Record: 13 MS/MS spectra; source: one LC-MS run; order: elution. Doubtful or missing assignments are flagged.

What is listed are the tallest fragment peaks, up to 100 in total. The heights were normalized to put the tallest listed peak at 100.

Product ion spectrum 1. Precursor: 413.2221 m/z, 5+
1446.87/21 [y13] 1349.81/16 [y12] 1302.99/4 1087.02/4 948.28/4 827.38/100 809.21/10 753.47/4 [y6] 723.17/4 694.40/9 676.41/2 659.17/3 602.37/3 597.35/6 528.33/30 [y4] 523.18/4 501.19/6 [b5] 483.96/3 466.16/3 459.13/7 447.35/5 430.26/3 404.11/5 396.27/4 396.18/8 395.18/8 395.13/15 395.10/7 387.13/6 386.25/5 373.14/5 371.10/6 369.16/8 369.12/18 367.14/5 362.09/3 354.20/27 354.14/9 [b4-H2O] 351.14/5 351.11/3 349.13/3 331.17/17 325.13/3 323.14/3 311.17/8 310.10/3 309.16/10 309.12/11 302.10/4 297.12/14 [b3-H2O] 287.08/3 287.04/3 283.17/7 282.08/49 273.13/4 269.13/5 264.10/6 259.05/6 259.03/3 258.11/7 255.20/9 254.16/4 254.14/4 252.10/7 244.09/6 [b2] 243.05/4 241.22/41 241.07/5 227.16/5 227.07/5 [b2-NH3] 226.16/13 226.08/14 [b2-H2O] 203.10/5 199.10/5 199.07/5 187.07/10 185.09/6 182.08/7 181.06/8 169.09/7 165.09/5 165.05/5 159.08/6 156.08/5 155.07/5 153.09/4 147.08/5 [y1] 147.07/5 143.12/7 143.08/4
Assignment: ENAGEDPGLARQAPKPRKQ
Match confidence: 0.90

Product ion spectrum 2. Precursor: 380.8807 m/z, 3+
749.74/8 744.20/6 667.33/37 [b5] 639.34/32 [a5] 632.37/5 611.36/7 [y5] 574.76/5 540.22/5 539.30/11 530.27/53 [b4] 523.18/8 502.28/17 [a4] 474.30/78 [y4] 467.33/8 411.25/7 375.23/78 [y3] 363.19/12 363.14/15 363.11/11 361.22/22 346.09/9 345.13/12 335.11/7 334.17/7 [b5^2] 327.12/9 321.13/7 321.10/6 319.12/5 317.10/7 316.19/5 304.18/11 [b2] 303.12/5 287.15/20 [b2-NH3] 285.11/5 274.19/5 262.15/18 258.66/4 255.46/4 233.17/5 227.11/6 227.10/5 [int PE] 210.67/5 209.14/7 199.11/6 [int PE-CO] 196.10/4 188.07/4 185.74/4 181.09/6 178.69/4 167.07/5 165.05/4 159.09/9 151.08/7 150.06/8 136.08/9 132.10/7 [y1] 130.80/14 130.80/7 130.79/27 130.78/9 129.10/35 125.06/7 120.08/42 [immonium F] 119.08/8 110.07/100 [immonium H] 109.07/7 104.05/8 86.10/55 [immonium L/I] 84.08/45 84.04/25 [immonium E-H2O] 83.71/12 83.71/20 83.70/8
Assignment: FRPEHVSRL
Match confidence: 0.95

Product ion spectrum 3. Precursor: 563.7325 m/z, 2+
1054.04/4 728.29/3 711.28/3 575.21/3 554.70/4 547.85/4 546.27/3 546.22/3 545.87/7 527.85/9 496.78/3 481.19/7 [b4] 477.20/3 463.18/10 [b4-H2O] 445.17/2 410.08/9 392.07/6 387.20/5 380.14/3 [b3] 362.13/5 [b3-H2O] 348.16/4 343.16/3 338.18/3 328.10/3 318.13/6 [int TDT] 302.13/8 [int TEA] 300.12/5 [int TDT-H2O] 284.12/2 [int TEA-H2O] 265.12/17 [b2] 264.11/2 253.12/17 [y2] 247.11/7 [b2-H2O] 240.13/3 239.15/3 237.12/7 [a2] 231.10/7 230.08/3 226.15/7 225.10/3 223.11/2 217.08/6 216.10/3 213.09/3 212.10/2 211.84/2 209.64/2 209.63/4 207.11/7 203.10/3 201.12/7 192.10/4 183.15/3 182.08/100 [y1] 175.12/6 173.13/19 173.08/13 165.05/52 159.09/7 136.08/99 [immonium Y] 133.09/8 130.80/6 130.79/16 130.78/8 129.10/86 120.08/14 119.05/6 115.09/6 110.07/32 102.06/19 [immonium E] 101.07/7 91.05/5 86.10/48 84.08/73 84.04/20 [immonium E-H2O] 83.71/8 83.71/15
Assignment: YTDTYTEAY
Match confidence: 0.90

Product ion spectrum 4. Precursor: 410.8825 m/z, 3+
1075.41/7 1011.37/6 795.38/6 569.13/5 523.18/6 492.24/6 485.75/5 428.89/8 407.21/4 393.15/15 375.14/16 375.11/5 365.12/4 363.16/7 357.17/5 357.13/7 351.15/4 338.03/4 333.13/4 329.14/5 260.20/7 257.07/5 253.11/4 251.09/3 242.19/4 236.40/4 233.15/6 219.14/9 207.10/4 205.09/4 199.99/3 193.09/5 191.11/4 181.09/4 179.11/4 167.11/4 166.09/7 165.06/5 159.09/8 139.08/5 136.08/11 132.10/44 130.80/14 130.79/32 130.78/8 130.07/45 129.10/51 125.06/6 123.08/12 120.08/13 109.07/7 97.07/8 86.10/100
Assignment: not identified

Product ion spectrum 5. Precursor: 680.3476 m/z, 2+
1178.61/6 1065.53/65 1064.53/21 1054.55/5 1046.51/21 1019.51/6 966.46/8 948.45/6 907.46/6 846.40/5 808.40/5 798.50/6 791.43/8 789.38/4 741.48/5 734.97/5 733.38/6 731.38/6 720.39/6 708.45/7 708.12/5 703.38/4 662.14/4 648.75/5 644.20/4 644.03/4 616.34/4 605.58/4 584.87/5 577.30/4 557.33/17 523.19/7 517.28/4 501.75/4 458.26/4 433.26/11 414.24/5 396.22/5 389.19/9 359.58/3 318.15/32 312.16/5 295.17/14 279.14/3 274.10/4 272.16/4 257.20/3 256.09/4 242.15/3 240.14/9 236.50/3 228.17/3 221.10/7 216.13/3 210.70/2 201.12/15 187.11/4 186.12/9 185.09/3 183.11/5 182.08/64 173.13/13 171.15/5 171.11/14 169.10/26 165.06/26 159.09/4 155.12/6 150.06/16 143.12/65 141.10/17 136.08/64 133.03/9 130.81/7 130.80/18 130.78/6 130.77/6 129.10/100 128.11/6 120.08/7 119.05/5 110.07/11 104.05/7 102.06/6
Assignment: not identified

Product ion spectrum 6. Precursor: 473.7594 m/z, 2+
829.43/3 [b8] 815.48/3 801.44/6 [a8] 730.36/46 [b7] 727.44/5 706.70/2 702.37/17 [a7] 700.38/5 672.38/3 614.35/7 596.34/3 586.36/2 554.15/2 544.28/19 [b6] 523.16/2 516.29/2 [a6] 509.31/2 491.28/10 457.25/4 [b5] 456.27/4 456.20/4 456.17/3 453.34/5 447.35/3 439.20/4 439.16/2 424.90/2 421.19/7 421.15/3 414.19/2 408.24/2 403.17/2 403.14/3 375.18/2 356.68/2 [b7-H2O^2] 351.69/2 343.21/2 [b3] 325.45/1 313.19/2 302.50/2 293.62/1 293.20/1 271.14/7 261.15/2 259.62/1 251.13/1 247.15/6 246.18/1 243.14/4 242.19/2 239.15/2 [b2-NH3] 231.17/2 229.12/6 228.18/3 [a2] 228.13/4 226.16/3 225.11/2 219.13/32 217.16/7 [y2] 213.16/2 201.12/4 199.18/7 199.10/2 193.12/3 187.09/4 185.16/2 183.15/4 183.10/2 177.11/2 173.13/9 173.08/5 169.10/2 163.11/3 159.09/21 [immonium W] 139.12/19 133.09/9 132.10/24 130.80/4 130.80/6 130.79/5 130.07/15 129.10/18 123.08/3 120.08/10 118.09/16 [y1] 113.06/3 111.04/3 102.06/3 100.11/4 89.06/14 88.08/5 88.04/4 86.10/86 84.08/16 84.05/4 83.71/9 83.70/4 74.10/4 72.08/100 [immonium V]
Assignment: RVSGGSWVV
Match confidence: 0.70

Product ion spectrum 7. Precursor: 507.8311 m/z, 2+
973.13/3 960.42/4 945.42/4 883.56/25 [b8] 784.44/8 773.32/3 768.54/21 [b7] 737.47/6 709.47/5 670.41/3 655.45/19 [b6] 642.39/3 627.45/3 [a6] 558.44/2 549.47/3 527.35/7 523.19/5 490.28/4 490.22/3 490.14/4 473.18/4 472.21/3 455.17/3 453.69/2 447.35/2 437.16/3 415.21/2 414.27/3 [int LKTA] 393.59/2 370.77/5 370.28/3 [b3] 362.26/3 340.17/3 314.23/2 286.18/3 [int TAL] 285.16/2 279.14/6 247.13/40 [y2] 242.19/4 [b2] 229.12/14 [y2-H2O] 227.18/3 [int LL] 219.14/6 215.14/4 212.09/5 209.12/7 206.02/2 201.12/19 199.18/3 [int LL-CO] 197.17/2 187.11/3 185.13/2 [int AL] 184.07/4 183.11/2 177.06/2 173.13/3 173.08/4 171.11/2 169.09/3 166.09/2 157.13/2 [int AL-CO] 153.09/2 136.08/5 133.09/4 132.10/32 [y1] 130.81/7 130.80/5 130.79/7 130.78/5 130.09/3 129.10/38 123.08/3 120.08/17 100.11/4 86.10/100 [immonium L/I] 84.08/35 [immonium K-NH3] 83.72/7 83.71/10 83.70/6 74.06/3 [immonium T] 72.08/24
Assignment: KLKTALLDI
Match confidence: 0.85

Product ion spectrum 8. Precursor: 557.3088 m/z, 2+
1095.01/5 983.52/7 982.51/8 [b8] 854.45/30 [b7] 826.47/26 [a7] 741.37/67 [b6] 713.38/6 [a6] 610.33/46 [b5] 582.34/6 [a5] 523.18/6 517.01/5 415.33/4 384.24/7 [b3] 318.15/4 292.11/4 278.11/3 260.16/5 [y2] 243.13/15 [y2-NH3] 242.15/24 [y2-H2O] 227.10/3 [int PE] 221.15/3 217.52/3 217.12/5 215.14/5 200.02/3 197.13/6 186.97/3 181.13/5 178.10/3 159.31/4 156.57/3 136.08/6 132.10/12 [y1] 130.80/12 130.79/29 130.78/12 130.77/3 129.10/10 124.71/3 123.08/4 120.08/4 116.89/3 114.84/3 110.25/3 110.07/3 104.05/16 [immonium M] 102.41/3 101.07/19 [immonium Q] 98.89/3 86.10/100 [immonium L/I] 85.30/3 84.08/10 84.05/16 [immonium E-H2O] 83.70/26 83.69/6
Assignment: RLNPEMLQI
Match confidence: 0.90

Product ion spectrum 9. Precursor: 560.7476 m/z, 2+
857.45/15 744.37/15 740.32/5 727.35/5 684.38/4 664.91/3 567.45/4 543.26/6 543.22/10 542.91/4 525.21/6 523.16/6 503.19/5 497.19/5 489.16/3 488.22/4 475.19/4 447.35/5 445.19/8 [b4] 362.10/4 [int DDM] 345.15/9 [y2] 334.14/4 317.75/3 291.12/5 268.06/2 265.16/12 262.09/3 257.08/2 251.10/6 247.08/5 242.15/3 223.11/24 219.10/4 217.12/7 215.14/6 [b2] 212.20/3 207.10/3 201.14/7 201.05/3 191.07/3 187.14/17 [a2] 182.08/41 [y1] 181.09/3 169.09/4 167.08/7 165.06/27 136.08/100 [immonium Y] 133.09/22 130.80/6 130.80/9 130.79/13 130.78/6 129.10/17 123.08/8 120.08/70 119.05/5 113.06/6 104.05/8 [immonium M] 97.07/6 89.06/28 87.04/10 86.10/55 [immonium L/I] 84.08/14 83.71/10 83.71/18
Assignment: TLDDMISYY
Match confidence: 0.55

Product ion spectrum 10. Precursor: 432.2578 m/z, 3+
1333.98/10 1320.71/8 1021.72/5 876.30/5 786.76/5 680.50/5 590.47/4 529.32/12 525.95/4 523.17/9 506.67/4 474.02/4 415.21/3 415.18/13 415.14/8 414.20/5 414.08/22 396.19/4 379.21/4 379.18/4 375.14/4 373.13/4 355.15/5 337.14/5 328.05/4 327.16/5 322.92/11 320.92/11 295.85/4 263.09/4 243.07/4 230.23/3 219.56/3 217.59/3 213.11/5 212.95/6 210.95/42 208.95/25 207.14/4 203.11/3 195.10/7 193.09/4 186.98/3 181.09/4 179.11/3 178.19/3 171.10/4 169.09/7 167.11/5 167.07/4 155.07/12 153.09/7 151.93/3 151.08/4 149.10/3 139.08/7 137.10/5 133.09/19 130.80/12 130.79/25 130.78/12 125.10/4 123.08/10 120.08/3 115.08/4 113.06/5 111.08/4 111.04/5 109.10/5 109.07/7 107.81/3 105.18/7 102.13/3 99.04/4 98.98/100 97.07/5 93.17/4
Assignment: unassigned

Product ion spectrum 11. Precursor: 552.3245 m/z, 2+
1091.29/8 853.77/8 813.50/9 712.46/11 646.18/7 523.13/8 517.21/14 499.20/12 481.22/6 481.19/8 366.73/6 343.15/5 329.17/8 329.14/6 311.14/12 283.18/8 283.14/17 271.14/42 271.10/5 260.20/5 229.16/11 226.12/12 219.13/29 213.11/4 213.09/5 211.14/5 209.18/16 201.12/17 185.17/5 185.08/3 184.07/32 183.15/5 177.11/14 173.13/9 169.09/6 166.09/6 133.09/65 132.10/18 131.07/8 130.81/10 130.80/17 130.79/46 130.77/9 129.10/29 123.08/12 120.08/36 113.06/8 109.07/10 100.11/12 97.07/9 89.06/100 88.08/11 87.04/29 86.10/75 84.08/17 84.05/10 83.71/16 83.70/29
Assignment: unknown

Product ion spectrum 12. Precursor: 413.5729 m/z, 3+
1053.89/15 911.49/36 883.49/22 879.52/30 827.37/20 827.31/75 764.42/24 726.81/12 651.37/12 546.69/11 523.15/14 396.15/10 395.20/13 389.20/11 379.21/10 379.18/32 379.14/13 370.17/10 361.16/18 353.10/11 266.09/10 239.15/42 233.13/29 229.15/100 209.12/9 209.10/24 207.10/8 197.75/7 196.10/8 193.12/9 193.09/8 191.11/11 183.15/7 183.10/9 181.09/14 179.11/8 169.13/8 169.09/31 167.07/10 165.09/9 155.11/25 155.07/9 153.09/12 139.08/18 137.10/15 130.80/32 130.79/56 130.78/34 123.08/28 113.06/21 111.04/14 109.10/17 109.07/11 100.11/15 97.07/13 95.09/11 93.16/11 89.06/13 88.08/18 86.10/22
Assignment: no confident match

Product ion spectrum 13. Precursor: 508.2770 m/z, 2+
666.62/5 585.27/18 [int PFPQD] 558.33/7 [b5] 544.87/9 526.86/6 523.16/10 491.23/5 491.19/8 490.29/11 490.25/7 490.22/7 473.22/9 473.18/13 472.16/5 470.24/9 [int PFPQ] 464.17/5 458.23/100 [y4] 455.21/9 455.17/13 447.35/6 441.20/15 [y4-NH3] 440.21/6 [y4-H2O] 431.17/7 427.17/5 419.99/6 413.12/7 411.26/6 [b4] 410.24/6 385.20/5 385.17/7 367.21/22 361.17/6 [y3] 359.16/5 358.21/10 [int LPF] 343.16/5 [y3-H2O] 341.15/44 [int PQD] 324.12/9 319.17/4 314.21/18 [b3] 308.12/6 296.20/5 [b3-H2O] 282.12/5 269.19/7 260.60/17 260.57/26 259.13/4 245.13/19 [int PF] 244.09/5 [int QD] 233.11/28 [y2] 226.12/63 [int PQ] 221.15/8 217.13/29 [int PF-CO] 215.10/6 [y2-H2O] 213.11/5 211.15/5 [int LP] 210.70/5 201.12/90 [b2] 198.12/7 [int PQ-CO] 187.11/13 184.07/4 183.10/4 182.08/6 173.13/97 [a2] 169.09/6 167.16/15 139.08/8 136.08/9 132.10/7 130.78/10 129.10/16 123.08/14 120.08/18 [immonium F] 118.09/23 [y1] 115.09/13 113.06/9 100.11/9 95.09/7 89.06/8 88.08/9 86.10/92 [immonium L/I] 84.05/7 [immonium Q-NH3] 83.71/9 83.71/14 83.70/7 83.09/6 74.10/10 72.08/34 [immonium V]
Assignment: SLLPFPQDV
Match confidence: 0.99

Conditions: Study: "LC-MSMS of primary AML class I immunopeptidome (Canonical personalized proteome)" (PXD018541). Sample species: Homo sapiens. Experimental condition: material: leukemic blasts; clinical group: acute myeloid leukemia; extract: MHC class I peptides. Note that the peptides were measured with no protease digestion. Mass spectrometer: Q Exactive HF.